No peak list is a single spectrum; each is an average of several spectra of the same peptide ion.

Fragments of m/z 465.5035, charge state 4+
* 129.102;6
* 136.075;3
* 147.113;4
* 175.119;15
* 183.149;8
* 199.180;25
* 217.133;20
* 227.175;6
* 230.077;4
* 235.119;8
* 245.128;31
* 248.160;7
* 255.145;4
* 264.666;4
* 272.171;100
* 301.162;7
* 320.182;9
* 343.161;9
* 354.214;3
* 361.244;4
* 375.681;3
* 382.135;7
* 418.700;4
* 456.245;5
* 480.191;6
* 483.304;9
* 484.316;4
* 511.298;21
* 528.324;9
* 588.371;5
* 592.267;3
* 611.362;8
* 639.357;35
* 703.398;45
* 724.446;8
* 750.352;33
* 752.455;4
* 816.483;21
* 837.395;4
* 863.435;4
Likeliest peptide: GSRPIQLPFIPHEDPR, 0.99
Modifications: none; Calculated mass: 1857.9850 Da; From protein: Dihydrolipoyl dehydrogenase (lpdA, P0A9P0); Protein positions: 146-161; Stretches of unproven order: G1-R3, P4-I5, L7-F9, P11-D14
Assigned peaks:
| m/z | ion |
|---|---|
| 175.119 | y1 |
| 272.171 | y2 |
| 750.352 | y6 |
| 375.681 | y6^2 |
| 863.435 | y7 |
| 301.162 | b3 |
| 511.298 | b5 |
| 639.357 | b6 |
| 320.182 | b6^2 |
| 255.145 | y2-NH3 |
| 483.304 | a5 |
| 611.362 | a6 |
| 217.133 | PF-CO internal |
| 235.119 | PH internal |
| 245.128 | PF internal |
| 382.135 | HED internal |
| 484.316 | a5 M+1 |

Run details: The sample analysed here came from Escherichia coli. Dissociation method: HCD.